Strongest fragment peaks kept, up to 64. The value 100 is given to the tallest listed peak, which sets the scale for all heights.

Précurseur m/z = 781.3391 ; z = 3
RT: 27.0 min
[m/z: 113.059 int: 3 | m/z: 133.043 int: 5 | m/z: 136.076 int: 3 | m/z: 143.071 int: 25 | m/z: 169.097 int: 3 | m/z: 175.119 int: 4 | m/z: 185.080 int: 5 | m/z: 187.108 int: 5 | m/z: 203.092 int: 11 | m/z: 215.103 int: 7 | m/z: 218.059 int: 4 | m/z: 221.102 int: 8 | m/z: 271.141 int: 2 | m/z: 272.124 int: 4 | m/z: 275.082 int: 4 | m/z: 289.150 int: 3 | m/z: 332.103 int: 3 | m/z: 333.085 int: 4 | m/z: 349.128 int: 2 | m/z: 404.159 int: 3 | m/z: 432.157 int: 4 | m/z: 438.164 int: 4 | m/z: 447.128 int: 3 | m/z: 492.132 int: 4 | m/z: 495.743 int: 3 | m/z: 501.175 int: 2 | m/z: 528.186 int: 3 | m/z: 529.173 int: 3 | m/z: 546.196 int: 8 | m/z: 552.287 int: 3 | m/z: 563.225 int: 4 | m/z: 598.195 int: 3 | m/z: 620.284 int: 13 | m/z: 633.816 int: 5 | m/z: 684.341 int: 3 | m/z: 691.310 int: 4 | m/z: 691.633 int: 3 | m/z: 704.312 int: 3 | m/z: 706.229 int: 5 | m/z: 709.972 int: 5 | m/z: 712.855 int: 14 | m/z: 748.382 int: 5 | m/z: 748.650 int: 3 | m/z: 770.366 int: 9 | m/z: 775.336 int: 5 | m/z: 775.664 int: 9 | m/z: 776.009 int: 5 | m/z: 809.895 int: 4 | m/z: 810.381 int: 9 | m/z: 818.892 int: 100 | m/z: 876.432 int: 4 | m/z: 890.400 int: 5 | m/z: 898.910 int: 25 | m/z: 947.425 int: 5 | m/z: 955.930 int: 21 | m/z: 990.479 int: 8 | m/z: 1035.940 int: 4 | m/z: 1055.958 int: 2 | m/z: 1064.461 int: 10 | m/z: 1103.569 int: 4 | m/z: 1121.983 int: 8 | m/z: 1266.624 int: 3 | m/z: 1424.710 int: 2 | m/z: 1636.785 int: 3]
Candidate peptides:
1. VDGC[+57.0215]NC[+57.0215]PDGTYLNQKGEC[+57.0215]VR - secure
Formula: C93H148N30O35S3
Share of listed intensity explained: 80%
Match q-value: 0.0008
Protein: Mucin-6 (MUC6, Q6W4X9)
Residues: 698-717
Species: Homo sapiens
Neutral mass: 2340.995 Da
Annotated peaks: immonium C(cam) (133.04); immonium Y (136.08); y1 (175.12); a2 (187.11); b2 (215.10); internal-GC[+57.0215] (218.06); b3 (272.12); internal-C[+57.0215]N (275.08); internal-GC[+57.0215]N (332.10); internal-DGC[+57.0215] (333.09); a4 (404.16); b4 (432.16); internal-DGC[+57.0215]N (447.13); internal-GC[+57.0215]NC[+57.0215] (492.13); y8(2+) (495.74); b5-H2O (528.19); b5-NH3 (529.17); b5 (546.20); y9(2+) (552.29); y5 (620.28); y10(2+) (633.82); y11(2+) (684.34); b6 (706.23); y18(3+) (709.97); y12(2+) (712.86); y6 (748.38); y13(2+) (770.37); p-H2O(3+) (775.34); p-NH3(3+) (775.66); y14-H2O(2+) (809.90); y14-NH3(2+) (810.38); y14(2+) (818.89); y7 (876.43); y15-NH3(2+) (890.40); y15(2+) (898.91); y16-NH3(2+) (947.43); y16(2+) (955.93); y8 (990.48); y17(2+) (1035.94); y18-NH3(2+) (1055.96); y18(2+) (1064.46); y9 (1103.57); y19(2+) (1121.98); y10 (1266.62); y12 (1424.71); y14 (1636.79)

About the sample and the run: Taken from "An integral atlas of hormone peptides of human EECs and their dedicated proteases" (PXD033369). Source organism: Homo sapiens. Experimental condition: genotype: wild type. The samples were not digested with a protease. Acquired on Orbitrap Exploris 480.